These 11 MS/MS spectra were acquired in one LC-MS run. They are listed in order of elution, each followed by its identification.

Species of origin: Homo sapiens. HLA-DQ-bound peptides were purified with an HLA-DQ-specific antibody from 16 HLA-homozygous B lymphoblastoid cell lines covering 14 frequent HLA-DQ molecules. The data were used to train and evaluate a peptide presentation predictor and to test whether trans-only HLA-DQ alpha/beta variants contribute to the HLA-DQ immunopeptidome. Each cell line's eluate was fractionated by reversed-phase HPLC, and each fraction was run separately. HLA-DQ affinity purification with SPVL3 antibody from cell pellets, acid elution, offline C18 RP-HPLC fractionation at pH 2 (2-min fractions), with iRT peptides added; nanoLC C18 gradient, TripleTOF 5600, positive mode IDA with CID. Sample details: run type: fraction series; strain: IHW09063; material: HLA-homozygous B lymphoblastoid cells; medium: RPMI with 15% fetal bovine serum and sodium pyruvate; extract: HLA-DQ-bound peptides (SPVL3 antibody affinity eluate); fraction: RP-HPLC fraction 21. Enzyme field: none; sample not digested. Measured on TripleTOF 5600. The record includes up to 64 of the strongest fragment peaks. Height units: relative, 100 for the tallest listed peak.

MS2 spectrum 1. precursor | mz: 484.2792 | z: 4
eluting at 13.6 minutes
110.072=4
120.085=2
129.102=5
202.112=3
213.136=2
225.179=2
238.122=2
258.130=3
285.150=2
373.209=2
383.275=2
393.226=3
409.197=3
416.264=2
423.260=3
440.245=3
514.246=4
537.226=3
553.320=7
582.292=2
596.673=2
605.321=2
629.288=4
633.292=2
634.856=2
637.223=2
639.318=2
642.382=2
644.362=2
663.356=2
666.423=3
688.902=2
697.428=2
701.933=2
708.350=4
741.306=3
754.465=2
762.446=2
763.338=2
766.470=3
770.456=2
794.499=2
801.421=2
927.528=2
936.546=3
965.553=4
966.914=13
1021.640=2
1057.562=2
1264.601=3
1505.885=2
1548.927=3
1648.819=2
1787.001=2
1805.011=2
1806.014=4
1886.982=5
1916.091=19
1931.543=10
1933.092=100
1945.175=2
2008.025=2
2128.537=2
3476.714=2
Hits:
1. KEQEIERLNKLLRQH: fairly confident
Protein's organism: Homo sapiens
Peaks accounted for:
ion	m/z
y3 +RQH	440.245
y4 +L	553.320
y5 +L	666.423
y6 +K	794.499
y8 +LN	1021.640
y12	1548.927
y14 +EQ	1806.014
b4++	258.130
b10++	634.856
y11-NH3++	701.933
y12-NH3++	766.470
immonium H	110.072

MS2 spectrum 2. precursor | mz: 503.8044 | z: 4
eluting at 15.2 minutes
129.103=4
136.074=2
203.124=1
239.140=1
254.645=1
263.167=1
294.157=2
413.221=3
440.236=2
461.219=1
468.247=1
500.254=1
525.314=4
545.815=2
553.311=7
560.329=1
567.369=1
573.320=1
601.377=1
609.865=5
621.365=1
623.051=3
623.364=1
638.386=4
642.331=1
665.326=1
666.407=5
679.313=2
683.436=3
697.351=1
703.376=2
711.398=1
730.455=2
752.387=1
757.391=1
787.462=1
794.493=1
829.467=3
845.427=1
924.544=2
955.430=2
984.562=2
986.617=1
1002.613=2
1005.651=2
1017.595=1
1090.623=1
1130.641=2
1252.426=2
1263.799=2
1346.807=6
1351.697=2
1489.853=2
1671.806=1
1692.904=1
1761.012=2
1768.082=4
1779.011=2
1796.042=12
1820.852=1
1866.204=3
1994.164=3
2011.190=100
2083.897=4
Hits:
1. GPRELLKKFRQARSQVV: fairly confident
Protein's organism: Homo sapiens
Peaks accounted for:
ion	m/z
y7	787.462
y9 +FR	1090.623
y9++	545.815
y10++ +K	609.865
y11 +K	1346.807
y12++ +L	730.455
b4	440.236
b5 +L	553.311
b6 +L	666.407
b7 +K	794.493
b15	1796.042
b3-NH3	294.157
b15-NH3	1779.011
a5	525.314
a15	1768.082

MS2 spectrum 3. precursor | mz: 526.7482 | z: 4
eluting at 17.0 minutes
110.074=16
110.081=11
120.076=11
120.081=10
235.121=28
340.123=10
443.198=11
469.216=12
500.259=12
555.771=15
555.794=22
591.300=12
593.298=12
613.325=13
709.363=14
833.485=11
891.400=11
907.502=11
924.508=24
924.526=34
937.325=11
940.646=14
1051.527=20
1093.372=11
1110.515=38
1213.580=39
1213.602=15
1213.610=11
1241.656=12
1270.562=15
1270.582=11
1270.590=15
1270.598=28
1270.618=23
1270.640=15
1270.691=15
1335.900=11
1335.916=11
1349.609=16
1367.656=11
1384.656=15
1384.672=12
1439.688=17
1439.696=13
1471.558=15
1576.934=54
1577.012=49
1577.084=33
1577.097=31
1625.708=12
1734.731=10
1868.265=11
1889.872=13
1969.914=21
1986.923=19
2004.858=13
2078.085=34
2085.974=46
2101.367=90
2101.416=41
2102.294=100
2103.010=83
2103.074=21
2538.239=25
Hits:
1. VPHQEENGCADFFIRGER: fairly confident
Protein's organism: Homo sapiens
Peaks accounted for:
ion	m/z
y7	924.508
y9++ +AD	555.794
y10 +C	1213.580
y11 +G	1270.598
y12 +N	1384.656
y17	2004.858
b5	591.300
b8 +ENG	891.400
y4-NH3	500.259
y5-NH3	613.325
y7-NH3	907.502
y12-NH3	1367.656
y14-NH3	1625.708
y16-H2O	1889.872
y17-H2O	1986.923
immonium H	110.074
immonium F	120.081

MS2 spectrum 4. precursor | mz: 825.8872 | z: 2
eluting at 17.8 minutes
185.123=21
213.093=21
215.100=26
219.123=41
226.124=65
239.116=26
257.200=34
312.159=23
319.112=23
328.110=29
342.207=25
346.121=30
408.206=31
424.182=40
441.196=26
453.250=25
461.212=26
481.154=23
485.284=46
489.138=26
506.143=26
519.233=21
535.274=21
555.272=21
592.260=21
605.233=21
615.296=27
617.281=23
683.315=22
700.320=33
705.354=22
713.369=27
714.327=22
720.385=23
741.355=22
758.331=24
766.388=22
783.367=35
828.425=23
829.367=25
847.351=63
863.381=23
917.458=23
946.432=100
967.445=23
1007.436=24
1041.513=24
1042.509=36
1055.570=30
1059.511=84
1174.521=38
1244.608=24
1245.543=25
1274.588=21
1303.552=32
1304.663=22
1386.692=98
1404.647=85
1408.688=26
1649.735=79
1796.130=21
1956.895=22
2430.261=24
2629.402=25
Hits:
1. NKVDENM[+15.9949]VIDETLD: confident
Protein's organism: Homo sapiens
Peaks accounted for:
ion	m/z
y5	592.260
y6 +I	705.354
b3 +NKV	342.207
b6 +DEN	700.320
b7 +M[+15.9949]	847.351
b7++	424.182
b8 +V	946.432
b9 +I	1059.511
b10 +D	1174.521
b11 +E	1303.552
b12 +T	1404.647
y11-CH4SO	1245.543
b2-NH3	226.124
b6-NH3	683.315
b7-CH4SO	783.367
b7-H2O	829.367
b9-H2O	1041.513
b9-NH3	1042.509
DET-H2O internal	328.110
DET internal	346.121

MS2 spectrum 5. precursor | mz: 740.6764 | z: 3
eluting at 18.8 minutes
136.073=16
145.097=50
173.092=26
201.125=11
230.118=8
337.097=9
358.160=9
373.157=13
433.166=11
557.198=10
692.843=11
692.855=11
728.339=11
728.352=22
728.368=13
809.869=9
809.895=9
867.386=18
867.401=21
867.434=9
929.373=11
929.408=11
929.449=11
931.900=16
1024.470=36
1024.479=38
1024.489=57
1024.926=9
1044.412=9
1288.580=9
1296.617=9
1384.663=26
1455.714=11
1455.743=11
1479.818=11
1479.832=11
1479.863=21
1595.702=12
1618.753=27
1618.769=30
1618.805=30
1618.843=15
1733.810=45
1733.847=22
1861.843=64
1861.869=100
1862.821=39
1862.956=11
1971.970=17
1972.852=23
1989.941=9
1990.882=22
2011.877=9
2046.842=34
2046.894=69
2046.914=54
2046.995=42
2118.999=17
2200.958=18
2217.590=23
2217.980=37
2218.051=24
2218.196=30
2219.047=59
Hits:
1. TAGQEDYAAIRDNYFRSGEG: confident
Peaks accounted for:
ion	m/z
y8	929.408
y9 +D	1044.412
y12 +AIR	1384.663
y12++	692.843
y13 +A	1455.714
y13++	728.352
y14 +Y	1618.753
y14++	809.895
y15 +D	1733.810
y15++	867.401
y16 +E	1862.821
y16++	931.900
y17 +Q	1990.882
y18++ +G	1024.470
y19 +A	2118.999
b2 +TA	173.092
b3 +G	230.118
b4 +Q	358.160
y11-NH3	1296.617
y17-H2O	1972.852
a2	145.097
immonium Y	136.073

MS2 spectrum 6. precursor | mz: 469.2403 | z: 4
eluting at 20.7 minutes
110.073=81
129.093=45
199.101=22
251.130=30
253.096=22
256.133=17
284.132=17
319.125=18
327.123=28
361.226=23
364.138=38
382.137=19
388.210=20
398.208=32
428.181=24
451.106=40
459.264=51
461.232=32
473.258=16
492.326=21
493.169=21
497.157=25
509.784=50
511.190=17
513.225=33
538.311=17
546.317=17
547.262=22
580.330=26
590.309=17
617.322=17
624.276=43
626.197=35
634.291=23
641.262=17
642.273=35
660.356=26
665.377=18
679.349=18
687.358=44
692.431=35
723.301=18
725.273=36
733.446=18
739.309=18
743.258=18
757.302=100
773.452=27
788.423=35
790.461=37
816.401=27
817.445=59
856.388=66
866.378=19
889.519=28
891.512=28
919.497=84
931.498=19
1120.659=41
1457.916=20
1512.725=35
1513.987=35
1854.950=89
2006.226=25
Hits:
1. TPNDLKHLVVDEDHEL: confident
Protein's organism: Homo sapiens
Peaks accounted for:
ion	m/z
y3 +HEL	398.208
y4 +D	513.225
y5 +E	642.273
y6 +D	757.302
y7 +V	856.388
b2 +TP	199.101
b4 +ND	428.181
b8	919.497
b9++ +V	509.784
y5-H2O	624.276
y6-H2O	739.309
b7-H2O	788.423
a8	891.512
EDH internal	382.137
LKHL internal	492.326
DEDH internal	497.157
immonium H	110.073

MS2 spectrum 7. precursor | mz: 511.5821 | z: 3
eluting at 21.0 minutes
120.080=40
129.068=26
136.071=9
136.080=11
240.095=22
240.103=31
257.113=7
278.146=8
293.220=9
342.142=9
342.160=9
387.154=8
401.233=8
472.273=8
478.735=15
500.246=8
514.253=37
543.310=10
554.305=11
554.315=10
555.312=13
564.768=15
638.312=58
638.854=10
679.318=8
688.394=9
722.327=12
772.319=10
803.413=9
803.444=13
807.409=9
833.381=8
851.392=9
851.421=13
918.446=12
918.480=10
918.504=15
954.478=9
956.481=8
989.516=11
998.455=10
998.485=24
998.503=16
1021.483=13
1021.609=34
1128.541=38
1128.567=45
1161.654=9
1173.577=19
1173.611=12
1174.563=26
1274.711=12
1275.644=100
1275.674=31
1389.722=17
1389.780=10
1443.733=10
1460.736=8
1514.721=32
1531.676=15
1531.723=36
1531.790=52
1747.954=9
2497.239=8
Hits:
1. EQFTAMRDLYMK: confident
Peaks accounted for:
ion	m/z
y2 +MK	278.146
y4 +LY	554.305
y7 +MRD	956.481
y7++	478.735
y8++ +A	514.253
y9 +T	1128.541
y9++	564.768
y10 +F	1275.644
y10++	638.312
y6-H2O	807.409
b2-H2O	240.095
b3-H2O	387.154
immonium F	120.080

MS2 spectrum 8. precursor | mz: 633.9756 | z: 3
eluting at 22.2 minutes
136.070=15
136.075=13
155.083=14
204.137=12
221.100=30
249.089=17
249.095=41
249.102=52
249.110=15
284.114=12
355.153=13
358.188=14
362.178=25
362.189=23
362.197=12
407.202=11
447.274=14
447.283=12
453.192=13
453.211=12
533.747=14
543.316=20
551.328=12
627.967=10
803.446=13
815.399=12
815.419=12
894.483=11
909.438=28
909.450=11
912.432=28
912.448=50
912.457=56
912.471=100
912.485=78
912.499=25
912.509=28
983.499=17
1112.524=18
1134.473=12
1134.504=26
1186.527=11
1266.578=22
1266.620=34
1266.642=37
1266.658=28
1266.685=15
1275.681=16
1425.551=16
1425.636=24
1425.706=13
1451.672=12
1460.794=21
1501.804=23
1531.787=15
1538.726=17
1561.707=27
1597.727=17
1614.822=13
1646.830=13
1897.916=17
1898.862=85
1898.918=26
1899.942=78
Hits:
1. [-17.0265]-QHLIYKDCSDYYAIGK: fairly confident
Protein's organism: Homo sapiens
Peaks accounted for:
ion	m/z
y2 +GK	204.137
y5 +YAI	551.328
y10	1134.473
y12 +YK	1425.636
y13 +I	1538.726
b2 +[-17.0265]-QH	249.095
b3 +L	362.178
b10	1186.527
a2	221.100
precursor-H2O+++	627.967
immonium Y	136.075

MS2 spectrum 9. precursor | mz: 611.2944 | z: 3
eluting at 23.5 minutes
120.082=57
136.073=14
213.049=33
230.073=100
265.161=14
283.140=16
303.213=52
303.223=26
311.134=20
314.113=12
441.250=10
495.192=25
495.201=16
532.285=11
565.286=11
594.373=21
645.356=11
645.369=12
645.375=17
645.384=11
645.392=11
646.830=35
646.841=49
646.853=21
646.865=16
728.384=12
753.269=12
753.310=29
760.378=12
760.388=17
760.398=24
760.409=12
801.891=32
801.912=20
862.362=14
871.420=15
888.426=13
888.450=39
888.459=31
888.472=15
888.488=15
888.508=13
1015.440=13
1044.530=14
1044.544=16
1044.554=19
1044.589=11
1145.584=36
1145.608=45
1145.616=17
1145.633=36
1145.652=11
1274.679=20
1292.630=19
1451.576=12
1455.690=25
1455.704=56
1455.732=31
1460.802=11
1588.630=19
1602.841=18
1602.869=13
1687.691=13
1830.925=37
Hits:
1. DNFYFTGVQDINDKR: confident
Protein's organism: Homo sapiens
Peaks accounted for:
ion	m/z
y2 +KR	303.213
y4 +ND	532.285
y5 +I	645.369
y6 +D	760.398
y7 +Q	888.450
y9 +GV	1044.544
y10 +T	1145.584
y11 +F	1292.630
y11++	646.830
y12 +Y	1455.732
y12++	728.384
y13++ +F	801.891
b2 +DN	230.073
y7-NH3	871.420
y11-H2O	1274.679
b2-NH3	213.049
FY-CO internal	283.140
FY internal	311.134
immonium F	120.082
immonium Y	136.073

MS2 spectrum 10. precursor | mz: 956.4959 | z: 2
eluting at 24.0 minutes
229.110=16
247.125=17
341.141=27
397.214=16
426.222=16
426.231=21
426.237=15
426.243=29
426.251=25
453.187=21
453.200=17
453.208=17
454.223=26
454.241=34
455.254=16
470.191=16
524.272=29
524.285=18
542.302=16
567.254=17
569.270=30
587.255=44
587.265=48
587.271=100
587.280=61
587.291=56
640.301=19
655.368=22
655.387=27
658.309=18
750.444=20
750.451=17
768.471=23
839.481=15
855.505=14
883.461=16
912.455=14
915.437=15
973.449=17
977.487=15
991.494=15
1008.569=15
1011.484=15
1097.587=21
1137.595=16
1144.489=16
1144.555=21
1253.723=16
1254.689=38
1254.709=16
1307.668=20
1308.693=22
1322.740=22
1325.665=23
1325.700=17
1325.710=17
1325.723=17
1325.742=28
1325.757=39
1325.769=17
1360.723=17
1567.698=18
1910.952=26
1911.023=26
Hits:
1. EVGKQLISGNLDAPEGGLD: fairly confident
Protein's organism: Homo sapiens
Peaks accounted for:
ion	m/z
y2 +LD	247.125
y6	587.265
y7 +A	658.309
y12	1144.489
b2 +EV	229.110
b5 +GKQ	542.302
b6 +L	655.368
b7 +I	768.471
b8 +S	855.505
b12	1254.689
b13 +A	1325.710
y6-H2O	569.270
y7-H2O	640.301
y18-NH3++	883.461
b4-NH3	397.214
b5-H2O	524.285
b7-H2O	750.451
b10-H2O	1008.569
b13-H2O	1307.668
b13-NH3	1308.693
PEGG internal	341.141

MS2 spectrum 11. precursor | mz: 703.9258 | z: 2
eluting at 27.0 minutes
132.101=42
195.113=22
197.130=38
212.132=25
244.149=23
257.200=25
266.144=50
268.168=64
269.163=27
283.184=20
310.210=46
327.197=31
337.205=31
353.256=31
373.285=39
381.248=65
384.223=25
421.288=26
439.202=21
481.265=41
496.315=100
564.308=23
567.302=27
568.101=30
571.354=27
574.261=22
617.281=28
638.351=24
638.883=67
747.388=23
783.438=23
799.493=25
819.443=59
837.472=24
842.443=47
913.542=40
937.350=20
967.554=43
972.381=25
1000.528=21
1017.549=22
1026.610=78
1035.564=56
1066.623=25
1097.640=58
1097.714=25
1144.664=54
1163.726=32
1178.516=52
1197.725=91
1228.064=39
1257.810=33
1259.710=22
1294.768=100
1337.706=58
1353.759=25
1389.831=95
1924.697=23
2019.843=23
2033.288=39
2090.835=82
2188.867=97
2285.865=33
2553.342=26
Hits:
1. LPVAINGNGPTKIL: fairly confident
Protein's organism: Homo sapiens
Peaks accounted for:
ion	m/z
y1 +L	132.101
y3 +KI	373.285
y8	799.493
y9 +N	913.542
y10 +I	1026.610
y11 +A	1097.640
b3 +LPV	310.210
b4 +A	381.248
b13++	638.351
y13-NH3++	638.883
b9-NH3	819.443
b11-NH3	1017.549
b12-H2O	1144.664
a4	353.256
PVA internal	268.168
GPTK internal	384.223